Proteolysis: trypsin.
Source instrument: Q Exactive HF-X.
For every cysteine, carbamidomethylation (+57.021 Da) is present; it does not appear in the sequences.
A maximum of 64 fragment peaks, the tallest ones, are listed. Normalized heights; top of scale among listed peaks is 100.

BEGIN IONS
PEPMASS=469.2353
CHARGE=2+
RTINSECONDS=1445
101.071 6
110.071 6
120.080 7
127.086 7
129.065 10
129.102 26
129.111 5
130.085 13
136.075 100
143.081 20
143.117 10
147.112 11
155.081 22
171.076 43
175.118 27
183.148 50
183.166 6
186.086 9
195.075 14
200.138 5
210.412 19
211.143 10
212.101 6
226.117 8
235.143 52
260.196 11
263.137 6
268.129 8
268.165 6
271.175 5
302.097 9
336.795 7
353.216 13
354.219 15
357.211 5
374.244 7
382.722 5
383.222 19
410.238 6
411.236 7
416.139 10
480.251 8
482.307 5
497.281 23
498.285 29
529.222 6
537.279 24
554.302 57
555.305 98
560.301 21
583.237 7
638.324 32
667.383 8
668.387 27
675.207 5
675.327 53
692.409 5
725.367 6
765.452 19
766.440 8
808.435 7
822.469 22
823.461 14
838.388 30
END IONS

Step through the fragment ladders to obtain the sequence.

With a charge of 2+, the precursor at m/z 469.2353 amounts to 936.456 Da as a neutral molecule.

We read the y series from the C-terminus, starting from water plus a proton (19.018):
y1 147.112: +128.094 = K
y2 260.196: +113.084 = L/I
y 560.301: +300.105 = possibly H + Y, or N + W (order not shown)
y 675.327: +115.026 = D
y 838.388: +163.061 = Y
Step from the last y ion to MH+: 99.08 = V

The steps fix VYD[300.105 Da]LK, where a mass stands for residues that they leave open. Mass does not tell L from I, so L stands for either.

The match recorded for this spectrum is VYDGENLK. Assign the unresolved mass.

300.105 Da is GEN, whose residues add up to 300.107.
Total: 936.455 Da calculated, 936.456 Da from the precursor.

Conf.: 0.99
Annotation: {"y_1-H2O": 129.102, "y_1-NH3": 130.085, "Y immonium": 136.075, "y_1": 147.112, "a_2": 235.143, "y_2": 260.196, "b_2": 263.137, "int DGE": 302.097, "y_3-NH3": 357.211, "int DGEN": 416.139, "y_5": 560.301, "y_6": 675.327, "y_7": 838.388}